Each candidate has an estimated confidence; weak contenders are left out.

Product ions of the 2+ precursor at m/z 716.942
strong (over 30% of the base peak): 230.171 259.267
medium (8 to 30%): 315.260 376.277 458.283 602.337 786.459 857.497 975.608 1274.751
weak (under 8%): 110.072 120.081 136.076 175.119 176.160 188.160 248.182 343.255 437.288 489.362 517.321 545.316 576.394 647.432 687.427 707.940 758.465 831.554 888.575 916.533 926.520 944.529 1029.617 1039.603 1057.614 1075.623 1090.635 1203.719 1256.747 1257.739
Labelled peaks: y1 = 376.277, y2 = 489.362, y3 = 576.394, y4 = 647.432, y6 = 831.554, y7 = 888.575, y8 = 975.608, y9 = 1090.635, b1 = 343.255, b2 = 458.283, b3 = 545.316, b4 = 602.337, b6 = 786.459, b7 = 857.497, b8 = 944.529, b9 = 1057.614, b8-H2O = 926.520, b9-H2O = 1039.603, a1 = 315.260, a3 = 517.321, a6 = 758.465, a8 = 916.533, a9 = 1029.617, prec-H2O++ = 707.940, cleaved tag = 230.171
Shortlist:
#1 [TMT6plex]-IDSGLAASLK[TMT6plex] [99%]
Molecular formula: C58[13C]8H115N13[15N]2O19; Theoretical neutral mass: 1431.8703 Da; From protein: Transcription-repair-coupling factor (mfd, P37474); Location: 243-252; Measured neutral mass: 1431.869 Da; Residues the ladder does not order: L5-A6

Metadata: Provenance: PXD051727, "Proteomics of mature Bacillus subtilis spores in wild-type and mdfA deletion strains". The origin of the sample is Bacillus subtilis PY79. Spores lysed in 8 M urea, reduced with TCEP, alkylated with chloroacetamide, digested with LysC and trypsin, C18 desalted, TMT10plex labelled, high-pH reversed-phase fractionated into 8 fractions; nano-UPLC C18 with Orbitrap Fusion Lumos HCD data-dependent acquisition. Experimental condition: strain: PY79; material: mature spores; extract: high pH reversed-phase peptide fraction; fraction: 5. Proteins were subjected to digestion with trypsin.